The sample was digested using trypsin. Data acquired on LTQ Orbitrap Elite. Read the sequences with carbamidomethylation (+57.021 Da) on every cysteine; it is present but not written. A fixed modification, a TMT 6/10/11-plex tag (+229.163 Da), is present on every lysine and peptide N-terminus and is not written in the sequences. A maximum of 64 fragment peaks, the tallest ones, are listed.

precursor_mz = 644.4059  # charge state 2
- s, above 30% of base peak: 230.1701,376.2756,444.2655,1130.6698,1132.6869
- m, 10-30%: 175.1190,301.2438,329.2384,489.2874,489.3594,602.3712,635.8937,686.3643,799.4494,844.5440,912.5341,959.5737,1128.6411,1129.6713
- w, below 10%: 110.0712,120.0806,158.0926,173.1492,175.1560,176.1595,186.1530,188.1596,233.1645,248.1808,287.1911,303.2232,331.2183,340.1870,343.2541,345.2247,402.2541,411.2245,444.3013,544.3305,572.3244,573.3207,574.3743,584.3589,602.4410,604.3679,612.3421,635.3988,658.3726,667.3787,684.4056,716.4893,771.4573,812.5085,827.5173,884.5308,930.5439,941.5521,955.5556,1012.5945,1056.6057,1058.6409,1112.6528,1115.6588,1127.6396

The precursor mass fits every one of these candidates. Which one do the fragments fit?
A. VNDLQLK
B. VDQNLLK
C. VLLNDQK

B
The number of matched b and y ions is 6 for A, 12 for B and 4 for C.

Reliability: 99%
Fragment assignments: 230.1701: tag ion, 301.2438: a1+, 329.2384: b1+, 376.2756: y1+, 444.2655: b2+, 489.3594: y2+, 544.3305: a3+, 572.3244: b3+, 602.4410: y3+, 635.3988: precursor-H2O++, 635.8937: precursor-NH3++, 658.3726: a4+, 686.3643: b4+, 716.4893: y4+, 771.4573: a5+, 799.4494: b5+, 827.5173: y5-NH3+, 844.5440: y5+, 912.5341: b6+, 941.5521: y6-H2O+, 959.5737: y6+